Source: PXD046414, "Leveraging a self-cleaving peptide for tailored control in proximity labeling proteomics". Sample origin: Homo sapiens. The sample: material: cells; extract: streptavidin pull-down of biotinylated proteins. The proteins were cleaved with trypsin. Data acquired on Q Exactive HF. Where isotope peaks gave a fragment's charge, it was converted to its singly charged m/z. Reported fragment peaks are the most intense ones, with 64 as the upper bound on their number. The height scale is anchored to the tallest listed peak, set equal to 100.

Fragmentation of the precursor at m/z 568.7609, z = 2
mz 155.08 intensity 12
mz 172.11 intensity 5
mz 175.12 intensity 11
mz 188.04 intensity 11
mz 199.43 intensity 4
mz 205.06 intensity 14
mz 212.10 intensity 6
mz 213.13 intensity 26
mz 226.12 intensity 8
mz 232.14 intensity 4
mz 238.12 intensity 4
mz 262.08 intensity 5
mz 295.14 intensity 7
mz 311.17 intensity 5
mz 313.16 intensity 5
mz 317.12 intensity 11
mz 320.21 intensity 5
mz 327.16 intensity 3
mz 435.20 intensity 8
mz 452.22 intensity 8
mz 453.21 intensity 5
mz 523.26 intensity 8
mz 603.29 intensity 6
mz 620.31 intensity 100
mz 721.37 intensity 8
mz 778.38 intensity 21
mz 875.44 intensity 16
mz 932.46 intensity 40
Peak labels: y1 +R = 175.12, y2 +G = 232.14, y4 +GY = 452.22, y5 +A = 523.26, y6 +P = 620.31, y7 +T = 721.37, y8 +G = 778.38, y9 +P = 875.44, y10 +G = 932.46, b2 +GM(+15.99) = 205.06, b3 +G = 262.08, y4-17 = 435.20, y6-17 = 603.29, b4-64 = 295.14, b6-64 = 453.21, GP internal = 155.08, GPG internal = 212.10, PAG internal = 226.12, GTPA internal = 327.16
Suggested sequence: GM(+15.99)GPGTPAGYGR - 0.99
Theoretical neutral mass: 1135.5080 Da
Precursor error: -0.7 ppm
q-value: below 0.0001
Taxon: Homo sapiens